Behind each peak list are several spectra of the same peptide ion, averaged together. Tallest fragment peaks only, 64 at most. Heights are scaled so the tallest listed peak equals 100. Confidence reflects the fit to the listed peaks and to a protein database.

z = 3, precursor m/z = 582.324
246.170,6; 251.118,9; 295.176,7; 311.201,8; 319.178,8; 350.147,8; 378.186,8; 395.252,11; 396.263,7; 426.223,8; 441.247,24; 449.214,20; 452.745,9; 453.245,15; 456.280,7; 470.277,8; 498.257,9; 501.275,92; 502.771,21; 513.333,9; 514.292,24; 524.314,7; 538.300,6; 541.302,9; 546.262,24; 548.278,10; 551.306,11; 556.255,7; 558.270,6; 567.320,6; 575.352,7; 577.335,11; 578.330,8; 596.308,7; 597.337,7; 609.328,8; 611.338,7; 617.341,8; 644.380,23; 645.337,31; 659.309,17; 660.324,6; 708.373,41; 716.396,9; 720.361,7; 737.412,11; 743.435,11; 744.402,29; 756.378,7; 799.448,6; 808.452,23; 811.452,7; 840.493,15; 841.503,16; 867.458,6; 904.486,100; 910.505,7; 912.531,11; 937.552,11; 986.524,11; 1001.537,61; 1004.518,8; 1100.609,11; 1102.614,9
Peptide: VMFAPVVPPVMLAM(ox)VK
Est. probability: 0.90
Other possibilities: VMFAPVVPPVM(ox)LAMVK [0.05]
Localization is not certain.
Formula: C82H137N17O18S3 | Theoretical neutral mass: 1743.9490 Da | Intensity explained: 62% | Bonds covered: 8 of 15
Annotation (first sequence): 350.15 int MFA, 378.19 b(3), 441.25 int PVML, 449.21 b(4), 452.75 y(8) 2+, 501.28 y(9) 2+, 513.33 y(5)-CH4SO, 538.30 int PPVML, 546.26 b(5), 577.34 y(5), 578.33 y(5) isotope, 609.33 int PPVMLA, 617.34 a(6), 644.38 y(6)-CH4SO, 645.34 b(6), 659.31 int PVMLAM(ox), 708.37 y(6), 743.44 y(7)-CH4SO, 744.40 b(7), 840.49 y(8)-CH4SO, 841.50 y(8)-CH4SO isotope, 904.49 y(8), 937.55 y(9)-CH4SO, 1001.54 y(9), 1100.61 y(10)

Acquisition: Sample organism: Zea mays. Fragmented using CID.